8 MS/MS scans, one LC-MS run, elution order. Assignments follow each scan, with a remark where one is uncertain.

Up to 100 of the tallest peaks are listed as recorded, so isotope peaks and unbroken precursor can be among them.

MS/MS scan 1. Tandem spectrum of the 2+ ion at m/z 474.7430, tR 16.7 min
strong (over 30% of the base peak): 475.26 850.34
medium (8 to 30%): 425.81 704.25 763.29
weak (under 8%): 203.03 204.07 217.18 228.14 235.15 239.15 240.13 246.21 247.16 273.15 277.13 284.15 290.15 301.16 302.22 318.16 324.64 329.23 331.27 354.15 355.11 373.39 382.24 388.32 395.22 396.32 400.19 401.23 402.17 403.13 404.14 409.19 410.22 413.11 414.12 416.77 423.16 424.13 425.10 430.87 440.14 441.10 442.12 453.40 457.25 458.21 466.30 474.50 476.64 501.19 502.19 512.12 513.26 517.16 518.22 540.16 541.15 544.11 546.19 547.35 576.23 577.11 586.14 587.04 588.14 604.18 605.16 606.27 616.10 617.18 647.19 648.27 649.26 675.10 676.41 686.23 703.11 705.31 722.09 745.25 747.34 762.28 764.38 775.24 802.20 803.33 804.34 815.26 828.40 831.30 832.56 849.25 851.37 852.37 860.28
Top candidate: VSDTHYVK (prob. 99%)
Modifications: none | Precursor mass error: +0.2 ppm | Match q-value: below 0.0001 | Protein: Oligopeptide transport ATP-binding protein OppD (oppD, P24136) | Residues: 313-320 | Taxon: Bacillus subtilis
Peak assignments: y2 = 246.21, y3 = 409.19, y4 = 546.19, y5 = 647.19, y6 = 762.28, y7 = 849.25, b5 = 540.16, b6 = 703.11, y6-NH3 = 745.25, b3-H2O = 284.15

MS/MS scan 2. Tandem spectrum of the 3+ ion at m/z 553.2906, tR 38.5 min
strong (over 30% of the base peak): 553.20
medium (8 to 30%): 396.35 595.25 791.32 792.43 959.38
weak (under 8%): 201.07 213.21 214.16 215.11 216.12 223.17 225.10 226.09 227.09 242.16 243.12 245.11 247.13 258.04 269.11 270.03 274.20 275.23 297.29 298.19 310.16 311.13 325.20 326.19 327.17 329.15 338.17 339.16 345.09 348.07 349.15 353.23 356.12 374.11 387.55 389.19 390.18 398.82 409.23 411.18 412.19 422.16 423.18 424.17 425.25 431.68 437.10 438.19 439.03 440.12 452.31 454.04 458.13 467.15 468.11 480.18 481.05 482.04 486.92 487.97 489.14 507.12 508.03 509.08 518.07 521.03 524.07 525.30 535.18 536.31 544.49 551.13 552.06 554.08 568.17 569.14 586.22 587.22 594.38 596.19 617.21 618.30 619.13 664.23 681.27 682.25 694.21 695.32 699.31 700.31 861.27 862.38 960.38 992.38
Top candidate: QLNTEIPAPVQYER (prob. 99%)
Modifications: none | Precursor mass error: +1.7 ppm | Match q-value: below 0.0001 | Protein: NADPH dehydrogenase (namA, P54550) | Residues: 323-336 | Taxon: Bacillus subtilis
Peak assignments: y3 = 467.15, y4 = 595.25, y4^2 = 298.19, y5 = 694.21, y6 = 791.32, y6^2 = 396.35, y7^2 = 431.68, y8 = 959.38, y8^2 = 480.18, b2 = 242.16, b3 = 356.12, b5 = 586.22, b6 = 699.31, b7^2 = 398.82, b2-NH3 = 225.10, b3-H2O = 338.17, b3-NH3 = 339.16, b4-NH3 = 440.12, b6-H2O = 681.27, b5 13C = 587.22, y4 13C = 596.19, y5 13C = 695.32, b6 13C = 700.31, y6 13C = 792.43, y8 13C = 960.38

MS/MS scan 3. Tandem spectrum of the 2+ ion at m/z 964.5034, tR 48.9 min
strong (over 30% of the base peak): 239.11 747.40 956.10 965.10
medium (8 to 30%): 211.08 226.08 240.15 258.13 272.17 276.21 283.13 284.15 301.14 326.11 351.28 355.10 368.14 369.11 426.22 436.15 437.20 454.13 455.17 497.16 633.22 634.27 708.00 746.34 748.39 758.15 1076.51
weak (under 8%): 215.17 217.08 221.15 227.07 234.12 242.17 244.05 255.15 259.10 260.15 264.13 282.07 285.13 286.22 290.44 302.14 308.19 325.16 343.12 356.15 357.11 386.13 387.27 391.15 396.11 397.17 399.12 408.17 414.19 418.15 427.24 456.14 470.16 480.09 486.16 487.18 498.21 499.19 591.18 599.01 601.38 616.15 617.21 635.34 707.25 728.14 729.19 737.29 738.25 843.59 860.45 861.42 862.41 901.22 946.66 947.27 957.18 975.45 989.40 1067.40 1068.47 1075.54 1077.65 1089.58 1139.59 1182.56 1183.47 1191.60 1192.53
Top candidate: ENGLTPDIIDRLSLDEK (prob. 99%)
Modifications: none | Precursor mass error: +1.3 ppm | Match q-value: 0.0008 | Protein: Gamma-glutamyl phosphate reductase (proA, P39821) | Residues: 57-73 | Taxon: Bacillus subtilis
Peak assignments: y2 = 276.21, y3 = 391.15, y5 = 591.18, y7 = 860.45, y8 = 975.45, y13^2 = 758.15, b2 = 244.05, b3 = 301.14, b4 = 414.19, y4-H2O = 486.16, b2-H2O = 226.08, b3-H2O = 283.13, b4-H2O = 396.11, b5-H2O = 497.16, a4 = 386.13

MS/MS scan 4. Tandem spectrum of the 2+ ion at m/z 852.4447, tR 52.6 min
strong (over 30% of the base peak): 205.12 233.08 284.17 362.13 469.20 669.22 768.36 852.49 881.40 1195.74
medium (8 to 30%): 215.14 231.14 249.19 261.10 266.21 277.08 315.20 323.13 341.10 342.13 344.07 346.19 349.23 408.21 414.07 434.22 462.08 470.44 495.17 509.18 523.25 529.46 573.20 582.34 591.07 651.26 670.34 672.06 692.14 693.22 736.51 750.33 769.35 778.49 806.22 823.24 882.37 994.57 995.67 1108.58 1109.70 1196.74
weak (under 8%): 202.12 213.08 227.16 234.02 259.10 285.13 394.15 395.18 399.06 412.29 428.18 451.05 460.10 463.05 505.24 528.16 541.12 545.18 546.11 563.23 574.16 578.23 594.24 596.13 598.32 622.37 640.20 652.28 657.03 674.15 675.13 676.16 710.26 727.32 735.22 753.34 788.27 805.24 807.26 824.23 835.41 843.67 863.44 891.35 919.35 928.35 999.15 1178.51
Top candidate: TMEFSNLLVSLGQHK (prob. 99%)
Modifications: none | Precursor mass error: +2.1 ppm | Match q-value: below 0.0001 | Protein: L-cystine-binding protein TcyK (tcyK, O34852) | Residues: 82-96 | Taxon: Bacillus subtilis
Peak assignments: y2 = 284.17, y3 = 412.29, y4 = 469.20, y5 = 582.34, y6 = 669.22, y7 = 768.36, y8 = 881.40, y9 = 994.57, y10 = 1108.58, y11 = 1195.74, y11^2 = 598.32, y12^2 = 672.06, y13^2 = 736.51, b2 = 233.08, b3 = 362.13, b4 = 509.18, b5 = 596.13, b6 = 710.26, b7 = 823.24, y2-H2O = 266.21, y3-H2O = 394.15, y3-NH3 = 395.18, y8-H2O = 863.44, b2-H2O = 215.14, b3-H2O = 344.07, b5-H2O = 578.23, b6-H2O = 692.14, b7-H2O = 805.24, b7-NH3 = 806.22, b8-NH3 = 919.35, a2 = 205.12, y6 13C = 670.34, y7 13C = 769.35, b7-NH3 13C = 807.26, b7 13C = 824.23, y8 13C = 882.37, y9 13C = 995.67, y10 13C = 1109.70, y11 13C = 1196.74

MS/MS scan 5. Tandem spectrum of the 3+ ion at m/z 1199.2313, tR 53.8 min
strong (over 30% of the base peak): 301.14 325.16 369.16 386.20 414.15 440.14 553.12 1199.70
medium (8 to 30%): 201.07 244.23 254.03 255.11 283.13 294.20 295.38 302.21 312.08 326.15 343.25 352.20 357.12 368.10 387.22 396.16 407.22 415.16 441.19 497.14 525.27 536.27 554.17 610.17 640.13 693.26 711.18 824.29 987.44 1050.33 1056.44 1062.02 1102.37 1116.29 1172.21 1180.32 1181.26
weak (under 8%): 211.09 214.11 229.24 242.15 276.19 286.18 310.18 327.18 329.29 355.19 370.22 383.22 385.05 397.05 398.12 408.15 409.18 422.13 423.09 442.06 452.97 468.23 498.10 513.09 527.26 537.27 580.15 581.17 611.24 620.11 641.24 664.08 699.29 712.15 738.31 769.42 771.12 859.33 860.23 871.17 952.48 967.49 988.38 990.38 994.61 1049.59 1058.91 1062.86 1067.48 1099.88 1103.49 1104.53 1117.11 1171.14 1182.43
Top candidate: GAGDIPVQDISALQDQC(cam)SLSTLSHDQC(cam)YELFK (prob. 99%)
Modifications: carbamidomethylation on C17 and carbamidomethylation on C27 | Precursor mass error: +3.2 ppm | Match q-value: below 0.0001 | Protein: Polyketide synthase PksN (pksN, O31782) | Residues: 4827-4858 | Taxon: Bacillus subtilis
Peak assignments: y2 = 294.20, y3 = 407.22, y4 = 536.27, y5 = 699.29, y6 = 859.33, y7 = 987.44, y8 = 1102.37, y16^2 = 994.61, y18^2 = 1116.29, b4 = 301.14, b5 = 414.15, b8 = 738.31, y2-H2O = 276.19, b4-H2O = 283.13, b5-H2O = 396.16, a5 = 386.20, y19^2 or y31^3 = 1180.32, y3 13C = 408.15, b5 13C = 415.16, y4 13C = 537.27, y7 13C = 988.38, y8 13C = 1103.49

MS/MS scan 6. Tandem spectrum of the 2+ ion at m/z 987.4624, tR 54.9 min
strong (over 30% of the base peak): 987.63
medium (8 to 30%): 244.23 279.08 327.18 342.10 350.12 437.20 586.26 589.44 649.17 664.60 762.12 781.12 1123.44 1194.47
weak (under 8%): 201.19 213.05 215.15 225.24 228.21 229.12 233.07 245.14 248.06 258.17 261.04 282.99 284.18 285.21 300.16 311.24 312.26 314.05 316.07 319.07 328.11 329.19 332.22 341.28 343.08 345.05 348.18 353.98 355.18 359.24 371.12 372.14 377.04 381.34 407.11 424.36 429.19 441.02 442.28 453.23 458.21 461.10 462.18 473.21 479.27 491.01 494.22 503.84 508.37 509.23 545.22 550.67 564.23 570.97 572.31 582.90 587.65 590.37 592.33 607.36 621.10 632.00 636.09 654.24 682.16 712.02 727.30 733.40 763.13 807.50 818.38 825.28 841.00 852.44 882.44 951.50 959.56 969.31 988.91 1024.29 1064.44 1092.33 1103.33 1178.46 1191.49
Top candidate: M(ox)MAEQFQWVADTLYPK (prob. 60%); alternatively MM(ox)AEQFQWVADTLYPK (prob. 25%)
The site of the modification is ambiguous.
Protein: Putative hydrolase YbfO (ybfO, O31455) | Residues: 289-304 | Taxon: Bacillus subtilis
Peak assignments under the best match: y2 = 244.23, y3 = 407.11, y7 = 807.50, b2 = 279.08, b3 = 350.12, b4 = 479.27, b5 = 607.36, b7 = 882.44, b3-H2O = 332.22, b4-H2O = 461.10

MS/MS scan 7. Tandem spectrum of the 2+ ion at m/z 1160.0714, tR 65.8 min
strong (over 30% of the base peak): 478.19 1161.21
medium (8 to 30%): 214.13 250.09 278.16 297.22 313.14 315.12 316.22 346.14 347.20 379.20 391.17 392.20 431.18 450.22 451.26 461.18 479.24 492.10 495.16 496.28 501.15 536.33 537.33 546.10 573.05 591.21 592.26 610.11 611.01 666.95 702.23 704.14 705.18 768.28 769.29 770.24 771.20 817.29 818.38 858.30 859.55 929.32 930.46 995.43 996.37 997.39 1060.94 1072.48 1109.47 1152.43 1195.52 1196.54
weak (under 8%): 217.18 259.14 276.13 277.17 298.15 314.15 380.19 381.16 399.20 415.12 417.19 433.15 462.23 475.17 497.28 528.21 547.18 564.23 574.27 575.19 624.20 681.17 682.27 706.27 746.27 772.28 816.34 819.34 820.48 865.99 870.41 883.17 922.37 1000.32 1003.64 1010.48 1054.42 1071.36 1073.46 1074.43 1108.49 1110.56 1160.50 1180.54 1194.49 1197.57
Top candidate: VTNYIYDLASALHSFYNAEK (prob. 99%)
Modifications: none | Precursor mass error: +2.7 ppm | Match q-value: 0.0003 | Protein: Arginine--tRNA ligase (argS, P46906) | Residues: 498-517 | Taxon: Bacillus subtilis
Peak assignments: y2 = 276.13, y4 = 461.18, y5 = 624.20, y6 = 771.20, y7 = 858.30, y8 = 995.43, y9 = 1108.49, b3 = 315.12, b4 = 478.19, b5 = 591.21, b11-NH3 = 1194.49, a4 = 450.22, b4 13C = 479.24, y6 13C = 772.28

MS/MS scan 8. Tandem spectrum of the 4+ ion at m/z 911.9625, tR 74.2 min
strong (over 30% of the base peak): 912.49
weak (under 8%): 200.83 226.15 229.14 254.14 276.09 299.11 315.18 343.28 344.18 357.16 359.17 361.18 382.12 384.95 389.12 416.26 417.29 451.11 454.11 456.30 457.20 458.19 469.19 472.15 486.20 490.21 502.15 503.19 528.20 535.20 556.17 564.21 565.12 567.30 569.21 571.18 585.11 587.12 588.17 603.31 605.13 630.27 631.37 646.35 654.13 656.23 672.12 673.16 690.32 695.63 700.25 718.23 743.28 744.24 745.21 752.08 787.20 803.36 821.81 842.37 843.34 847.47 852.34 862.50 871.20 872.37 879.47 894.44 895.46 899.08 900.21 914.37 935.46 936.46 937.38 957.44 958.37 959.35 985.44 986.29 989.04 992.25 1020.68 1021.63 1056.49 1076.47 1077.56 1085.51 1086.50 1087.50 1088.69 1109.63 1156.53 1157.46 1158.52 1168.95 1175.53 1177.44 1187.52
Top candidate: SMGITDLPGGFVLTGGQAAMPGVMSLAQDVLQNNVR (prob. 99%)
Modifications: none | Precursor mass error: +1.3 ppm | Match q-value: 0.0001 | Protein: Cell division protein FtsA (ftsA, P28264) | Residues: 312-347 | Taxon: Bacillus subtilis
Peak assignments: y4 = 502.15, y5 = 630.27, y6 = 743.28, y7 = 842.37, y8 = 957.44, y9 = 1085.51, y10 = 1156.53, y17^2 = 936.46, b3 = 276.09, b4 = 389.12, b5 = 490.21, b6 = 605.13, b7 = 718.23, b11 = 1076.47, b12 = 1175.53, b5-H2O = 472.15, b7-H2O = 700.25, a7 = 690.32, y4 13C = 503.19, y5 13C = 631.37, y8 13C = 958.37, y10 13C = 1157.46

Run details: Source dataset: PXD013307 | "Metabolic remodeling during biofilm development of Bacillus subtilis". organism=Bacillus subtilis subsp. subtilis NCIB 3610 = ATCC 6051 = DSM 10. Experimental condition: strain: NCIB 3610; material: pellicle biofilm cells; time: 28 h. Digestion: trypsin. Which fragmentation method? HCD. Fragments were measured at unit resolution, so match them within 0.5 m/z.